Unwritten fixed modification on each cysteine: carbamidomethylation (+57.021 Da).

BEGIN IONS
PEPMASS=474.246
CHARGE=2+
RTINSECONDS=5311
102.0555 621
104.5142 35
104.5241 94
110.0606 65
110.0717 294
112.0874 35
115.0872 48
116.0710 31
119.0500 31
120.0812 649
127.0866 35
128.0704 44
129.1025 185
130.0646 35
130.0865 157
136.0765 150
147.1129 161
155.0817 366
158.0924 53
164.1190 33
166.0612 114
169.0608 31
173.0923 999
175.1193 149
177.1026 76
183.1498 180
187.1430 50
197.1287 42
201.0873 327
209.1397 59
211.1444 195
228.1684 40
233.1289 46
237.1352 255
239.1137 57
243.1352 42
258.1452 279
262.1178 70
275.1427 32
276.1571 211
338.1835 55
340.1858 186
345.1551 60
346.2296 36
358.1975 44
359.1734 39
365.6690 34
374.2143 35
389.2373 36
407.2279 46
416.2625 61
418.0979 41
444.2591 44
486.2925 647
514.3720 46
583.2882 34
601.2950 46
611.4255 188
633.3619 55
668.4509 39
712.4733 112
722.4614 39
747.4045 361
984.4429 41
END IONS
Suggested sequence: AEGGFPLEK
Confidence: very strong, 99%
Runners-up: none close
Calculated monoisotopic mass: 946.4760 Da | Matched intensity: 62% | Backbone bonds with an ion: 6 of 8 | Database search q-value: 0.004 | Source protein: Cytochrome c1 family protein (L490_4695, A0ABR4RKC3) | Protein positions: 21-29 | Species: Bordetella bronchiseptica
What each peak is:
  147.11 y1
  276.16 y2
  389.24 y3
  486.29 y4
  633.36 y5
  747.40 y7
  201.09 b2
  129.10 y1-18
  130.09 y1-17
  258.15 y2-18
  173.09 a2
  183.15 internal-PL-28
  211.14 internal-PL
  243.14 internal-LE
  262.12 internal-GGF
  340.19 internal-PLE
  359.17 internal-GGFP
  102.06 immonium E
  120.08 immonium F

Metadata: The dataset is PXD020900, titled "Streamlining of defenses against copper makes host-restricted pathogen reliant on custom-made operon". The analysed material came from Bordetella bronchiseptica. The sample: material: cells; medium: Stainer-Scholte medium. The proteins were cleaved with trypsin. Measured on Q Exactive.